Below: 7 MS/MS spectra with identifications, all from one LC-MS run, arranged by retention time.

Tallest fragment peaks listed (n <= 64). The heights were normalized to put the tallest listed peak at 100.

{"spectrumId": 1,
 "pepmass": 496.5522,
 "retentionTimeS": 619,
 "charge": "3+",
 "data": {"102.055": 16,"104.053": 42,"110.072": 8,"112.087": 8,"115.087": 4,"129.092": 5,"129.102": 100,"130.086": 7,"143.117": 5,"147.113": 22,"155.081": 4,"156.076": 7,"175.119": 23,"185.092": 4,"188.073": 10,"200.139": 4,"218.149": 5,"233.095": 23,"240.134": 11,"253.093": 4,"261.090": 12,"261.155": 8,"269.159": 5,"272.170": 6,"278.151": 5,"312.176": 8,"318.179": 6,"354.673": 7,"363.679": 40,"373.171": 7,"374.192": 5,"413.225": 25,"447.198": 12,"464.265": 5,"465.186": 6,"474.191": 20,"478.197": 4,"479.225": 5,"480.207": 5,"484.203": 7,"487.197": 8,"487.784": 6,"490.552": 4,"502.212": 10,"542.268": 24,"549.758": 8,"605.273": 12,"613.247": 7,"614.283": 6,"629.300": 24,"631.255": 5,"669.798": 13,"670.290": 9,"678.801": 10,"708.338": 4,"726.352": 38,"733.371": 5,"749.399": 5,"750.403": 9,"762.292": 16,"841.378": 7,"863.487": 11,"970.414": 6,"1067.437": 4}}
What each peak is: 175.12 [y1+ +R]; 312.18 [y2+ +H]; 413.23 [y3+ +T]; 542.27 [y4+ +E]; 629.30 [y5+ +S]; 726.35 [y6+ +P]; 363.68 [y6++]; 841.38 [y7+ +D]; 970.41 [y8+ +E]; 549.76 [y9++ +K]; 614.28 [y10++ +E]; 678.80 [y11++ +E]; 261.09 [b2+ +ME]; 762.29 [b6+]; 708.34 [y6-H2O+]; 354.67 [y6-H2O++]; 605.27 [y10-H2O++]; 669.80 [y11-H2O++]; 670.29 [y11-NH3++]; 465.19 [b8-NH3++]; 233.10 [a2+]; 490.55 [parent-H2O+++]; 185.09 [internal-PS]; 373.17 [internal-KED]; 502.21 [internal-EKED]; 102.06 [immonium E]; 104.05 [immonium M]; 110.07 [immonium H]; 112.09 [immonium R-NH3]
Leading candidate: MEEKEDPSETHR 0.99
Theoretical neutral mass: 1486.6358 Da
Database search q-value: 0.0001
Observed mass: 1486.635 Da

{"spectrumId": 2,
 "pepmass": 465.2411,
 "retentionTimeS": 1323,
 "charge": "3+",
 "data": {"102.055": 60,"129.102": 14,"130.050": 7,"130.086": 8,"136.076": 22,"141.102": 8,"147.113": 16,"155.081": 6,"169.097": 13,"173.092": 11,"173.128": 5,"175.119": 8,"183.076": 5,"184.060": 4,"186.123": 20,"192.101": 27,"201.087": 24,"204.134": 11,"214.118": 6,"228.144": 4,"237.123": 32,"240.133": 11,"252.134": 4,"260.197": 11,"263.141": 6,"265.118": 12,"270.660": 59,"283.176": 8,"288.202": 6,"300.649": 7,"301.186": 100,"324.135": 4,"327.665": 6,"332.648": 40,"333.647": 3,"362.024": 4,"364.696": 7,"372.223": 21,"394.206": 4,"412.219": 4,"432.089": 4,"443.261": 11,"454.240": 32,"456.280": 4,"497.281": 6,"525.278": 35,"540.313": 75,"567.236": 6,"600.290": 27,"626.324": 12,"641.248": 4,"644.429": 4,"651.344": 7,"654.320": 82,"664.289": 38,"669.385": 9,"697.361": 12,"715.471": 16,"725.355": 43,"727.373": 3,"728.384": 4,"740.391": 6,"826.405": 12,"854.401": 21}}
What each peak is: 147.11 [y1+ +K]; 204.13 [y2+ +G]; 301.19 [y3+ +P]; 372.22 [y4+ +A]; 443.26 [y5+ +A]; 540.31 [y6+ +P]; 270.66 [y6++]; 740.39 [y8+ +AE]; 228.14 [b2+ +RA]; 454.24 [b4+ +PE]; 525.28 [b5+ +A]; 263.14 [b5++]; 654.32 [b6+ +E]; 327.67 [b6++]; 725.36 [b7+ +A]; 854.40 [b8+ +E]; 129.10 [y1-H2O+]; 130.09 [y1-NH3+]; 186.12 [y2-H2O+]; 283.18 [y3-H2O+]; 651.34 [y7-H2O+]; 497.28 [a5+]; 626.32 [a6+]; 826.41 [a8+]; 697.36 [parent++]; 141.10 [internal-AP-CO]; 155.08 [internal-PG]; 169.10 [internal-AP]; 173.09 [internal-EA-CO]; 183.08 [internal-EA-H2O]; 201.09 [internal-EA]; 240.13 [internal-PAA]; 394.21 [internal-PAAPG]; 102.06 [immonium E]
Leading candidate: RAPEAEAEPAAPGK 0.99
Theoretical neutral mass: 1392.6997 Da
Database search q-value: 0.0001
Species: Marchantia polymorpha
Observed mass: 1392.701 Da

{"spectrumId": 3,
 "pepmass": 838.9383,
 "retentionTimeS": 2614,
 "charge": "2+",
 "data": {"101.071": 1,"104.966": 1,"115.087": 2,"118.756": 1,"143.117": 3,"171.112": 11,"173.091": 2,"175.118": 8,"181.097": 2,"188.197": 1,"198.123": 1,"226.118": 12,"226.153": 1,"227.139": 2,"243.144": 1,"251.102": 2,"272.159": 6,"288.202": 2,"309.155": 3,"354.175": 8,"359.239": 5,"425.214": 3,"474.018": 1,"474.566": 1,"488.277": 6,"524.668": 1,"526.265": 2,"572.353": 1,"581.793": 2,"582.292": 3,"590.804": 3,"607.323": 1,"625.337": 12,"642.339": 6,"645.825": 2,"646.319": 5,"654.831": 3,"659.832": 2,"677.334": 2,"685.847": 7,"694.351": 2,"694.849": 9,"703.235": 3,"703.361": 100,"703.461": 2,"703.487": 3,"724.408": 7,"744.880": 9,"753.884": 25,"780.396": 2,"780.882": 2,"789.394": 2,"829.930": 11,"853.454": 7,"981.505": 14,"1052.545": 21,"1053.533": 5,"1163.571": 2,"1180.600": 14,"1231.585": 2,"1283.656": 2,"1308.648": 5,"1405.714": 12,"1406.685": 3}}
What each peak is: 175.12 [y1+ +R]; 288.20 [y2+ +I]; 359.24 [y3+ +A]; 488.28 [y4+ +E]; 724.41 [y6+ +VH]; 853.45 [y7+ +E]; 981.51 [y8+ +Q]; 1180.60 [y10+ +QA]; 590.80 [y10++]; 1308.65 [y11+ +Q]; 654.83 [y11++]; 1405.71 [y12+ +P]; 703.36 [y12++]; 753.88 [y13++ +T]; 789.39 [y14++ +A]; 171.11 [b2+ +VA]; 272.16 [b3+ +T]; 1052.55 [b10+]; 1163.57 [y10-NH3+]; 581.79 [y10-H2O++]; 582.29 [y10-NH3++]; 645.83 [y11-H2O++]; 646.32 [y11-NH3++]; 694.35 [y12-H2O++]; 694.85 [y12-NH3++]; 744.88 [y13-H2O++]; 780.40 [y14-H2O++]; 780.88 [y14-NH3++]; 607.32 [b6-H2O+]; 143.12 [a2+]; 829.93 [parent-H2O++]; 173.09 [internal-AT]; 198.12 [internal-PQ-CO]; 226.12 [internal-PQ]; 354.18 [internal-PQQ]; 425.21 [internal-PQQA]; 101.07 [immonium Q]
Leading candidate: VATPQQAQEVHEAIR 0.99
Theoretical neutral mass: 1675.8642 Da
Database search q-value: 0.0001
Species: Marchantia polymorpha
Observed mass: 1675.862 Da

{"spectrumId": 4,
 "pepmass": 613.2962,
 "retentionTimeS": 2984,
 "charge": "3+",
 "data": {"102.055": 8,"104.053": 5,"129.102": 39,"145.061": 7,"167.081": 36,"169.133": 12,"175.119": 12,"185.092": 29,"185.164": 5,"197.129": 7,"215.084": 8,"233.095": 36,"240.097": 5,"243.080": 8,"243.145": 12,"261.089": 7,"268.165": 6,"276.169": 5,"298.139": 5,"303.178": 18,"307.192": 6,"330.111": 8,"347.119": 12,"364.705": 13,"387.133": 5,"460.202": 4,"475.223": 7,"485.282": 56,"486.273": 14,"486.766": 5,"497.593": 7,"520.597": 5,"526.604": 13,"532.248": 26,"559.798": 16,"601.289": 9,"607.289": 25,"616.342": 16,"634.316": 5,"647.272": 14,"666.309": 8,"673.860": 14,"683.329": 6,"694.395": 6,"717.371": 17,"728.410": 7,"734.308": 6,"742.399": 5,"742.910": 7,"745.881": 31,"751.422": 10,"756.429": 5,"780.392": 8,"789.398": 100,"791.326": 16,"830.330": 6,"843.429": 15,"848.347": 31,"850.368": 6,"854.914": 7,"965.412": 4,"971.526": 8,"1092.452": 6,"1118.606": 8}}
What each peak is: 175.12 [y1+ +R]; 485.28 [y4+ +PVN]; 243.15 [y4++]; 307.19 [y5++ +K]; 728.41 [y6+ +D]; 364.71 [y6++]; 843.43 [y7+ +D]; 971.53 [y8+ +K]; 559.80 [y9++ +F]; 616.34 [y10++ +I]; 673.86 [y11++ +D]; 717.37 [y12++ +S]; 745.88 [y13++ +G]; 497.59 [y13+++]; 789.40 [y14++ +S]; 526.60 [y14+++]; 854.91 [y15++ +M]; 261.09 [b2+ +EM]; 780.39 [y14-H2O++]; 243.08 [b2-H2O+]; 330.11 [b3-H2O+]; 387.13 [b4-H2O+]; 102.06 [a1+]; 233.10 [a2+]; 607.29 [parent-H2O+++]; 145.06 [internal-SG]; 169.13 [internal-PV-CO]; 197.13 [internal-PV]; 276.17 [internal-FK]; 347.12 [internal-SGSD]; 104.05 [immonium M]
Leading candidate: EMSGSDIFKDDKPVNR 0.99
Theoretical neutral mass: 1836.8676 Da
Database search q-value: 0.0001
Observed mass: 1836.867 Da
Likely also present: QEKPAEPVKPVALNVGGSDGGDGAR [z=4] - 303.18 [y3+]; 475.22 [y5+]; 532.25 [y6+]; 647.27 [y7+]; 683.33 [b6+]; 734.31 [y8+]; 791.33 [y9+]; 848.35 [y10+]

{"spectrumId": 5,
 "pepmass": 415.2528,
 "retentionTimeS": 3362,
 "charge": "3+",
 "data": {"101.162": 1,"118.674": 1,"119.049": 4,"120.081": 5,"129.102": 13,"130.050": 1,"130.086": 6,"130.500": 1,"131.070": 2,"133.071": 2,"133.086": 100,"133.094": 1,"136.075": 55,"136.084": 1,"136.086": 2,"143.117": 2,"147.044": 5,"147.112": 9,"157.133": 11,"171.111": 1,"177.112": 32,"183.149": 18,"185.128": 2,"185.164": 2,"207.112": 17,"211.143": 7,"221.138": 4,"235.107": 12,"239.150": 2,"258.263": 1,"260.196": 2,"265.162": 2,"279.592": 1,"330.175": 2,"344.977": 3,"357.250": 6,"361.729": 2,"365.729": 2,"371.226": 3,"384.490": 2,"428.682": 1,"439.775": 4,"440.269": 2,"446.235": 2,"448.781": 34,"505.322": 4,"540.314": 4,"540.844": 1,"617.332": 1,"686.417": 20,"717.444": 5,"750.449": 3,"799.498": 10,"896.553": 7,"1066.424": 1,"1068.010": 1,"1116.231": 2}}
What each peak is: 147.11 [y1+ +K]; 260.20 [y2+ +I]; 357.25 [y3+ +P]; 686.42 [y6+ +SNK]; 799.50 [y7+ +I]; 896.55 [y8+ +P]; 448.78 [y8++]; 505.32 [y9++ +L]; 540.84 [y10++ +A]; 235.11 [b2+ +YA]; 129.10 [y1-H2O+]; 130.09 [y1-NH3+]; 439.78 [y8-H2O++]; 440.27 [y8-NH3++]; 540.31 [b5-H2O+]; 207.11 [a2+]; 157.13 [internal-AL-CO]; 183.15 [internal-LP-CO]; 185.13 [internal-AL]; 211.14 [internal-LP]; 330.18 [internal-SNK]; 136.08 [immonium Y]
Leading candidate: YALPISNKPIK 0.99
Theoretical neutral mass: 1242.7336 Da
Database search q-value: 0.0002
Observed mass: 1242.737 Da

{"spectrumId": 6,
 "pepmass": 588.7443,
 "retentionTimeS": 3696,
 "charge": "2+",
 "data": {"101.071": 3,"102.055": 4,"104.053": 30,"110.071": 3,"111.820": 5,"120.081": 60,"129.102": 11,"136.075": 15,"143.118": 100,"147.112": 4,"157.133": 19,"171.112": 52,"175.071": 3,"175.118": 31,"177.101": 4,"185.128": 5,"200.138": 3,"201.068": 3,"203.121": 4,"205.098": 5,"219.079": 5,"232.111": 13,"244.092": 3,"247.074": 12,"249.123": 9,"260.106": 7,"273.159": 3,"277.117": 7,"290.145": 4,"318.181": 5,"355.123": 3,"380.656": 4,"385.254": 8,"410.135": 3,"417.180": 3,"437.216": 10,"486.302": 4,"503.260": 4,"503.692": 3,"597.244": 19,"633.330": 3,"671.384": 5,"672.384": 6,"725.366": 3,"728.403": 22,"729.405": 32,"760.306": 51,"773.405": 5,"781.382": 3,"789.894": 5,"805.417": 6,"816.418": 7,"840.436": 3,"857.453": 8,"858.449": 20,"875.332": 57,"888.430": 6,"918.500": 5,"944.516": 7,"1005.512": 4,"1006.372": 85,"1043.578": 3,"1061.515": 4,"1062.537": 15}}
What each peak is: 175.12 [y1+ +R]; 290.15 [y2+ +D]; 437.22 [y3+ +F]; 597.24 [y4+ +C(+57.02)]; 760.31 [y5+ +Y]; 380.66 [y5++]; 875.33 [y6+ +D]; 1006.37 [y7+ +M]; 503.69 [y7++]; 171.11 [b2+ +AV]; 417.18 [b4+ +MD]; 143.12 [a2+]; 219.08 [internal-MD-CO]; 247.07 [internal-MD]; 410.14 [internal-MDY]; 104.05 [immonium M]; 120.08 [immonium F]; 136.08 [immonium Y]
Leading candidate: AVMDYC(+57.02)FDR 0.99
Theoretical neutral mass: 1175.4740 Da
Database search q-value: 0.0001
Species: Marchantia polymorpha
Observed mass: 1175.474 Da
Likely also present: LGFEGGQTPLR [z=2] - 318.18 [b3+]; 385.25 [y3+]; 486.30 [y4+]; 671.38 [y6+]; 728.40 [y7+]

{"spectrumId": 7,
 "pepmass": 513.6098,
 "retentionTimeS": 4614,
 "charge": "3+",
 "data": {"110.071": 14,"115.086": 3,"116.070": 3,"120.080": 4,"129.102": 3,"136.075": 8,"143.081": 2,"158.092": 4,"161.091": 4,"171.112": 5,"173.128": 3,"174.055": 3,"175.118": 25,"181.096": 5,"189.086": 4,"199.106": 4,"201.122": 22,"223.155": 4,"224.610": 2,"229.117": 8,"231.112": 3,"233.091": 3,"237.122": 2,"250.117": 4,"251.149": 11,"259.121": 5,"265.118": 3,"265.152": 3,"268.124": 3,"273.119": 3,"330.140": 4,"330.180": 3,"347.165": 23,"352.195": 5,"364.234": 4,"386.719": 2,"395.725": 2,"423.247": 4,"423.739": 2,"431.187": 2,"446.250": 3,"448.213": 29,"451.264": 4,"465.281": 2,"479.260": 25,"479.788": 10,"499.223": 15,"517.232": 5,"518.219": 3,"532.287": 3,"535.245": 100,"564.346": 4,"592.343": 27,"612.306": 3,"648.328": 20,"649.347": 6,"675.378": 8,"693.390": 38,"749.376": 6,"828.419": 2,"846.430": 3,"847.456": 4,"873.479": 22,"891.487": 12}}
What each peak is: 175.12 [y1+ +R]; 347.17 [y3+ +GD]; 448.21 [y4+ +T]; 224.61 [y4++]; 535.25 [y5+ +S]; 268.12 [y5++]; 648.33 [y6+ +I]; 749.38 [y7+ +T]; 846.43 [y8+ +P]; 229.12 [b2+ +DL]; 479.26 [b4+ +LH]; 592.34 [b5+ +I]; 693.39 [b6+ +T]; 395.73 [b7++ +P]; 891.49 [b8+ +T]; 446.25 [b8++]; 158.09 [y1-NH3+]; 273.12 [y2-NH3+]; 330.14 [y3-NH3+]; 431.19 [y4-NH3+]; 517.23 [y5-H2O+]; 518.22 [y5-NH3+]; 259.12 [y5-H2O++]; 828.42 [y8-H2O+]; 675.38 [b6-H2O+]; 386.72 [b7-H2O++]; 873.48 [b8-H2O+]; 201.12 [a2+]; 451.26 [a4+]; 564.35 [a5+]; 161.09 [internal-ST-CO]; 171.11 [internal-TP-CO]; 181.10 [internal-TP-H2O]; 189.09 [internal-ST]; 199.11 [internal-TP]; 223.16 [internal-LH-CO]; 251.15 [internal-LH]; 352.20 [internal-HIT]; 364.23 [internal-LLH]; 465.28 [internal-LHIT]; 110.07 [immonium H]
Leading candidate: DLLHITPTISTGDR 0.99
Theoretical neutral mass: 1537.8100 Da
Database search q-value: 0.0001
Observed mass: 1537.808 Da

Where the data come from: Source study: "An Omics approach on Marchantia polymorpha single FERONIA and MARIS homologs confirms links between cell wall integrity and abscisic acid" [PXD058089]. The sample under study is from Marchantia polymorpha. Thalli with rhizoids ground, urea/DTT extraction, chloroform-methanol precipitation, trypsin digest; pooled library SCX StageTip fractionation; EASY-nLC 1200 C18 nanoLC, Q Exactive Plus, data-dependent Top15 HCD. Experimental condition: run type: fraction series; material: thallus with rhizoids; pooled conditions: Tak-1, Tak-2, Mpfer-1, Mpmri-1; extract: strong cation exchange fractionation; fraction: SCX fraction 7. Protease: trypsin. Note that the data were acquired on Q Exactive Plus with HCD fragmentation.